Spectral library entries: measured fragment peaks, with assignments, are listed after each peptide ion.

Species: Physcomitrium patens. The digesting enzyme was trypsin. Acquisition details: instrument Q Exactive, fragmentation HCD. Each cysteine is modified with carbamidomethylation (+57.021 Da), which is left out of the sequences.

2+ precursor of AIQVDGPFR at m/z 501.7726
(101.071, 2944) <Imm-Q>
(103.053, 1367)
(120.081, 5219) <Imm-F>
(121.078, 9999)
(136.076, 1025)
(137.073, 1349)
(139.052, 1297)
(157.133, 5825) <a2>
(175.119, 2470) <y1>
(183.113, 1612)
(185.129, 1705) <b2>
(200.140, 931)
(201.124, 2568)
(205.099, 1462)
(207.091, 2323)
(229.118, 1074)
(231.113, 1045)
(236.142, 908)
(237.139, 1006)
(256.145, 908)
(261.100, 933)
(274.154, 1479)
(313.187, 911) <b3>
(334.140, 1166)
(337.130, 888)
(370.224, 1037)
(400.707, 3027) <y7-H2O²⁺>
(476.261, 5004) <y4>
(494.272, 2079)
(591.288, 2212) <y5>
(594.340, 2243)
(666.375, 2015)
(675.328, 1752)
(690.358, 1732) <y6>
(774.399, 2226)
(796.417, 1003)
(818.412, 3318) <y7>
(854.427, 1711)
(857.420, 1097)
(889.429, 2258)
Confidence: 0.99